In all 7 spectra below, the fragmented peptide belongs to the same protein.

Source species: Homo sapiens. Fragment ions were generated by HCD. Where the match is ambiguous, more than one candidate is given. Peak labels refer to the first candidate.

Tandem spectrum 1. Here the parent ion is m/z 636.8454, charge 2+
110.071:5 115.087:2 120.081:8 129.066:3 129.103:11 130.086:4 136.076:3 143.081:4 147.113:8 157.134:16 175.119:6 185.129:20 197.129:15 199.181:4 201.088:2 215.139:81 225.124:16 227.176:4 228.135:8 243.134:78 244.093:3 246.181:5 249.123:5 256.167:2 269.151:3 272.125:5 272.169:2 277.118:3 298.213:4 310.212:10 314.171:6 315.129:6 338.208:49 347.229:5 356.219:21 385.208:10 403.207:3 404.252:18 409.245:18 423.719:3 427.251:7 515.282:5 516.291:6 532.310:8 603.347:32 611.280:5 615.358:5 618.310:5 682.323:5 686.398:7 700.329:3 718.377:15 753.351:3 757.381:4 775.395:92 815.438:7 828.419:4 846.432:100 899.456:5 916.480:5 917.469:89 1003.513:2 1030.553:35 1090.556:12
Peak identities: y9 at 846.432 | y8 at 775.395 | y10 at 917.469 | a2 at 215.139 | b2 at 243.134 | b3-H2O at 338.208 | y11 at 1030.553 | y6 at 603.347 | b3 at 356.219 | internal-LA at 185.129 | y4 at 404.252 | b4-H2O at 409.245 | internal-LA-CO at 157.134 | b2-H2O at 225.124 | y7 at 718.377 | y1-H2O at 129.103 | y5 at 532.310 | y1 at 147.113 | b4 at 427.251 | internal-DAQ at 315.129 | y10-H2O at 899.456 | y2 at 246.181 | y3 at 347.229 | y5-NH3 at 515.282 | internal-AA at 143.081 | internal-LL-CO at 199.181 | y8-H2O at 757.381 | y1-NH3 at 130.086 | y9-H2O at 828.419 | internal-LL at 227.176 | internal-LLA at 298.213 | internal-AG at 129.066 | internal-AGD at 244.093 | y9 2+ at 423.719 | internal-AA-CO at 115.087 | internal-LAA at 256.167
Suggested sequence: Q(deam)LLAAGDAQGTVK (firm)

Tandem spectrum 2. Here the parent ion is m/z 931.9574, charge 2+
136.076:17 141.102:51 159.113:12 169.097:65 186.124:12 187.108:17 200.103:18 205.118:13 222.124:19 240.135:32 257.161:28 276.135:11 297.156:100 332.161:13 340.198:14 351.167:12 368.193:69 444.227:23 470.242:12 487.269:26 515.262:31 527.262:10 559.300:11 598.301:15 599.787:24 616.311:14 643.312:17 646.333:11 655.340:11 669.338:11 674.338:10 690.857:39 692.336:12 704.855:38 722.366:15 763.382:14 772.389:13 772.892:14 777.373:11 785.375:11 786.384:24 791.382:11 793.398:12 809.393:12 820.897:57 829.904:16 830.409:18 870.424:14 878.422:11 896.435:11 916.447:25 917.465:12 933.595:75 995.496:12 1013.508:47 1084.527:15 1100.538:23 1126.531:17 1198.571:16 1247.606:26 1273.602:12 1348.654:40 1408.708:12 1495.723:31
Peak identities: internal-PAQ at 297.156 | b4 at 368.193 | b2 at 169.097 | b16-H2O 2+ at 820.897 | a2 at 141.102 | y10 at 1013.508 | y13 at 1348.654 | b14 2+ at 704.855 | b3 at 240.135 | b5 at 515.262 | y14 at 1495.723 | y12 at 1247.606 | a5 at 487.269 | y9 at 916.447 | b15 2+ at 786.384 | b12 2+ at 599.787 | internal-PAQF at 444.227 | y11 at 1100.538 | b3-H2O at 222.124 | b16 2+ isotope at 830.409 | internal-AQ at 200.103 | y2-H2O at 187.108 | imm Y at 136.076 | b12 at 1198.571 | b16 2+ at 829.904 | b10 at 1084.527 | y7 at 722.366 | b6-H2O at 598.301 | b17-H2O 2+ at 870.424 | a4 at 340.198 | b6 at 616.311 | b7 at 763.382 | y2 at 205.118 | internal-FSP at 332.161 | internal-PAQFTF at 692.336 | b14 at 1408.708 | b4-NH3 at 351.167 | y10-H2O at 995.496 | b15-H2O 2+ at 777.373 | internal-PHGGPI at 559.300 | y17 2+ at 896.435 | internal-QF at 276.135
Suggested sequence: APAQFTFSPHGGPIYSVS (firm)

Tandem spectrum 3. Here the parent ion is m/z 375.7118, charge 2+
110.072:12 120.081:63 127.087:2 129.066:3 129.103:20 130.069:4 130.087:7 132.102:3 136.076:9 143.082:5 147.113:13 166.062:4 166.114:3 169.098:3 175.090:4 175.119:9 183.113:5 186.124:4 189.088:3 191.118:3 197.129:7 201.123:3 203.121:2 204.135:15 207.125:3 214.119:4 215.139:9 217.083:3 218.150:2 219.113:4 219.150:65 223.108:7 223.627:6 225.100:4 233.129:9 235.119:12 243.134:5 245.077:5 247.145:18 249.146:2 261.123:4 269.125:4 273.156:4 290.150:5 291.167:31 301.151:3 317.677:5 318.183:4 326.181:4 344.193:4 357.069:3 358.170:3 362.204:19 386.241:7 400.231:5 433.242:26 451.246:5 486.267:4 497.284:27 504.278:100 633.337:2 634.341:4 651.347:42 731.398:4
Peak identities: y6 at 504.278 | a2 at 219.150 | imm F at 120.081 | y7 at 651.347 | y3 at 291.167 | y5 at 433.242 | y1-H2O at 129.103 | y4 at 362.204 | b2 at 247.145 | y2 at 204.135 | y1 at 147.113 | y1-NH3 at 130.087 | internal-FAA at 290.150 | internal-AA at 143.082 | y6-H2O at 486.267 | b3 at 318.183 | y3-H2O at 273.156 | internal-FA at 219.113 | y2-H2O at 186.124 | y4-H2O at 344.193 | y7 2+ at 326.181 | internal-AAA at 214.119 | internal-FA-CO at 191.118 | internal-AAAS at 301.151 | y7-H2O at 633.337
Suggested sequence: VFAAASGK (firm)

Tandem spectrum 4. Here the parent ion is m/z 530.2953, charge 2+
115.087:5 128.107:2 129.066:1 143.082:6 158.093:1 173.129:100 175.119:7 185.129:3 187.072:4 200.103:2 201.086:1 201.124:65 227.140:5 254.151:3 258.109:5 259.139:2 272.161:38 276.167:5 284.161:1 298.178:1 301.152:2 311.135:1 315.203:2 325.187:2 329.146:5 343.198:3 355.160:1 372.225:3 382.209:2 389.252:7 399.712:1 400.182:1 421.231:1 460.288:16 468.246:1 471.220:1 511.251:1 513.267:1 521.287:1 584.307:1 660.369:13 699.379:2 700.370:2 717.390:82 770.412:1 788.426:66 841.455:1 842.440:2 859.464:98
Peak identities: a2 at 173.129 | y9 at 859.464 | y7 at 717.390 | y8 at 788.426 | b2 at 201.124 | b3 at 272.161 | y4 at 460.288 | y6 at 660.369 | y1 at 175.119 | y3 at 389.252 | internal-AA at 143.082 | internal-AGE at 258.109 | internal-AAGE at 329.146 | y2 at 276.167 | internal-AA-CO at 115.087 | internal-GE at 187.072 | b3-H2O at 254.151 | y3-NH3 at 372.225 | b4 at 343.198 | internal-LA at 185.129 | y2-NH3 at 259.139 | internal-AAG at 200.103 | a4 at 315.203 | b4-H2O at 325.187 | y7-H2O at 699.379 | y7-NH3 at 700.370 | y9-NH3 at 842.440 | b5-H2O at 382.209 | y8-H2O at 770.412 | internal-EA at 201.086 | y9-H2O at 841.455 | y1-NH3 at 158.093 | y9-H2O 2+ at 421.231 | precursor-H2O 2+ at 521.287 | b6-H2O at 511.251 | internal-AG at 129.066
Suggested sequence: SLAAGEAALTR (firm)

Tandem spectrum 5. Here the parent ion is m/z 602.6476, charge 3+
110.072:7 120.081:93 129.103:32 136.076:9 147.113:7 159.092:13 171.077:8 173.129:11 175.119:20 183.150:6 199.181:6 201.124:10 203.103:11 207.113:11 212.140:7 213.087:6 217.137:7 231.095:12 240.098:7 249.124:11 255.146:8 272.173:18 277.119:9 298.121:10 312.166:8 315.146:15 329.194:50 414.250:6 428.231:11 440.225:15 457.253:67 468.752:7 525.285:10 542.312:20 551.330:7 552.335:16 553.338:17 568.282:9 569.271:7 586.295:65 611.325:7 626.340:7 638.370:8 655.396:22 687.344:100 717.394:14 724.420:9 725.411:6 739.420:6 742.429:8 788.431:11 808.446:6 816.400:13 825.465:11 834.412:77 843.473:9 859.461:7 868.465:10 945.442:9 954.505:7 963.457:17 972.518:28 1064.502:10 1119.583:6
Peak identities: y6 at 687.344 | imm F at 120.081 | y7 at 834.412 | y4 at 457.253 | y5 at 586.295 | y3 at 329.194 | b8 at 972.518 | b5 at 655.396 | b4 at 542.312 | y1 at 175.119 | y2 at 272.173 | y8 at 963.457 | internal-WQ at 315.146 | y4-NH3 at 440.225 | b14 2+ at 816.400 | imm W at 159.092 | internal-LS-CO at 173.129 | internal-WQL at 428.231 | internal-FT at 249.124 | b7-H2O at 825.465 | y9 at 1064.502 | b4-NH3 at 525.285 | internal-LS at 201.124 | y5-H2O at 568.282 | b6-H2O at 724.420 | b7 at 843.473 | y8-H2O at 945.442 | internal-EF at 277.119 | b6 at 742.429 | y2-NH3 at 255.146 | y3-NH3 at 312.166 | b5-NH3 at 638.370 | b8-H2O at 954.505 | y5-NH3 at 569.271 | b3 at 414.250 | b9 at 1119.583
Suggested sequence: KVWQLSTEFTEQGPR (firm)

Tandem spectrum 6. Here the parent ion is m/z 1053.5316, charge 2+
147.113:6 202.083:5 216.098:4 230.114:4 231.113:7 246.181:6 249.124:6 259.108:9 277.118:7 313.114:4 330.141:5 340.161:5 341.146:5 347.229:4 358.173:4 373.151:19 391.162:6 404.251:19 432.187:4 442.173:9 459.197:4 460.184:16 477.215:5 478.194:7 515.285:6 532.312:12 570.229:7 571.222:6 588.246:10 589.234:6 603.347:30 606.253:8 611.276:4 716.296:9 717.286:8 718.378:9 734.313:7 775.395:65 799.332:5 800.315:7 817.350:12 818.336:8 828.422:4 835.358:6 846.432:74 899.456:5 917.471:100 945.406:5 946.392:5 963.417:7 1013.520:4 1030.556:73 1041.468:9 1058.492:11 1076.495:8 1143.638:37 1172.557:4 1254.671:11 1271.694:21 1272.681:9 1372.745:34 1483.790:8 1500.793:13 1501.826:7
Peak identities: y10 at 917.471 | y9 at 846.432 | y11 at 1030.556 | y8 at 775.395 | y12 at 1143.638 | y14 at 1372.745 | y6 at 603.347 | y13 at 1271.694 | y4 at 404.251 | b3-H2O at 373.151 | b4-H2O at 460.184 | y15 at 1500.793 | y5 at 532.312 | b7-H2O at 817.350 | b9-H2O at 1058.492 | y13-NH3 at 1254.671 | b5-H2O at 588.246 | y7 at 718.378 | b6-H2O at 716.296 | b2-H2O at 259.108 | b7-NH3 at 818.336 | b9 at 1076.495 | b6-NH3 at 717.286 | b5 at 606.253 | y15-NH3 at 1483.790 | b6 at 734.313 | b8 at 963.417 | b2 at 277.118 | b4 at 478.194 | a2 at 249.124 | b7 at 835.358 | b3 at 391.162 | y5-NH3 at 515.285 | y1 at 147.113 | y2 at 246.181 | b8-NH3 at 946.392 | b8-H2O at 945.406 | y10-H2O at 899.456 | internal-NSQ at 330.141 | internal-NS at 202.083 | internal-QQT-H2O at 340.161 | y9-H2O at 828.422 | b10-NH3 at 1172.557 | internal-QT at 230.114 | y11-NH3 at 1013.520 | internal-QQT at 358.173 | y3 at 347.229 | internal-SQ at 216.098
Suggested sequence: EFNSQQTQLLAAGDAQGTVK (firm)

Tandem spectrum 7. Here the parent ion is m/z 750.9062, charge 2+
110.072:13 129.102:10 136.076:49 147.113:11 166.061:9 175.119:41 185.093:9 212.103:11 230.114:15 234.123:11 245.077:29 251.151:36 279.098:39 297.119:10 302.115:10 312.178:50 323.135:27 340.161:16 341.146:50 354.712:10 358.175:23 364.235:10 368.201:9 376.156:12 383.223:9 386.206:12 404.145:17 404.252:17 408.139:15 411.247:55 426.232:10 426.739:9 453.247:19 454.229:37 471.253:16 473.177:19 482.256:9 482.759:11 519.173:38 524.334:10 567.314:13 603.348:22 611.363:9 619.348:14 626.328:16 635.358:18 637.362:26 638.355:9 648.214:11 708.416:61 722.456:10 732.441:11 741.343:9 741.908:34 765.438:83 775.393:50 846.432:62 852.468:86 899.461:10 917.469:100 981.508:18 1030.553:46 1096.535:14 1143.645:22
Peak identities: y10 at 917.469 | b8-H2O at 765.438 | y9 at 846.432 | b7-H2O at 708.416 | y8 at 775.393 | b3-NH3 at 341.146 | y11 at 1030.553 | b4-NH3 at 454.229 | precursor-H2O 2+ at 741.908 | b6-H2O at 637.362 | b3 at 358.175 | y12 at 1143.645 | y6 at 603.348 | b4-H2O at 453.247 | y4 at 404.252 | b3-H2O at 340.161 | b4 at 471.253 | b2 at 230.114 | b5-NH3 at 567.314 | internal-QGTV at 386.206 | y1 at 147.113 | b2-H2O at 212.103 | y1-H2O at 129.102 | y10-H2O at 899.461 | b6-NH3 at 638.355
Suggested sequence: QTQLLAAGDAQGTVK (firm)

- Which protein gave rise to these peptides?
  Cytoplasmic dynein 2 intermediate chain 2 (DYNC2I2, Q96EX3).

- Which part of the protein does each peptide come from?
  SLAAGEAALTR (363-373), APAQFTFSPHGGPIYSVS (382-399), VFAAASGK (450-457), EFNSQQTQLLAAGDAQGTVK (489-508), QTQLLAAGDAQGTVK (494-508), QLLAAGDAQGTVK (496-508), KVWQLSTEFTEQGPR (508-522).

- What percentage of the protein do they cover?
  71 out of 536 residues (13%).